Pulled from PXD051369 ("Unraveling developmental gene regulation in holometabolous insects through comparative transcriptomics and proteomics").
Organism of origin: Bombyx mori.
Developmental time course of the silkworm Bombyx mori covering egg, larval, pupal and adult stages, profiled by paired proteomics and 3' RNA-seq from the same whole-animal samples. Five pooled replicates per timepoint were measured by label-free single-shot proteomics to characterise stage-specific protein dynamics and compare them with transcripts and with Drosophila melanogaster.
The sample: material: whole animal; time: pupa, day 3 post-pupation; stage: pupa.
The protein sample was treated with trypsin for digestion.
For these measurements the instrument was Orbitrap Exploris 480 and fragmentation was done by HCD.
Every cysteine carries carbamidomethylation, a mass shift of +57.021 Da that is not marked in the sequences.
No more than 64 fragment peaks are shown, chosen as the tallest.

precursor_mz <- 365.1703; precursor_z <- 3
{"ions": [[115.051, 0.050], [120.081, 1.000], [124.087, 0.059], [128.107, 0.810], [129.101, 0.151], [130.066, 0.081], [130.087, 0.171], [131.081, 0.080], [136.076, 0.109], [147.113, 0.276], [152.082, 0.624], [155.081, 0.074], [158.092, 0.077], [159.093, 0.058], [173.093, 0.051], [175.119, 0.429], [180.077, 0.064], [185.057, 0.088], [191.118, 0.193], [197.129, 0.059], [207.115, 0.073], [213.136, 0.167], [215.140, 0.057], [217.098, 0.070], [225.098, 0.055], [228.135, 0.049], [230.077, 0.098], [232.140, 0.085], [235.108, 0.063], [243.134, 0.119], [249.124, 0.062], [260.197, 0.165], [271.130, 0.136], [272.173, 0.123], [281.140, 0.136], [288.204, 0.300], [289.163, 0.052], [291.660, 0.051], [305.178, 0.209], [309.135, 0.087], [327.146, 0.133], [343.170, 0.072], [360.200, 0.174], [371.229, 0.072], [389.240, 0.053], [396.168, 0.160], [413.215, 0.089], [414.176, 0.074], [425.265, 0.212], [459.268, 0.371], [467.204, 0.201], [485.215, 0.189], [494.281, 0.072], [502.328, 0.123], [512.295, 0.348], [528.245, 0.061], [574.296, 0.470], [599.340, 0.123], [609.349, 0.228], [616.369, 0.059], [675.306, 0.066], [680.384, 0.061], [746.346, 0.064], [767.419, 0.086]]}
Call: AFEAFDHEK
Chance of being right: 0.99
Mods: none; Mass error: +1.3 ppm; Share of listed intensity explained: 22%; Bonds covered: 5 of 8; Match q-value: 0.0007; Species: Bombyx mori; Measured neutral mass: 1092.489 Da; Order taken from the database: A1-E3, H7-E8
Matched peaks: 120.081: imm F, 147.113: y1, 191.118: a2, 130.087: y1-NH3, 129.101: y1-H2O, 413.215: y3, 130.066: y2-NH3(2+), 207.115: y3(2+), 675.306: y5, 746.346: y6, 528.245: y4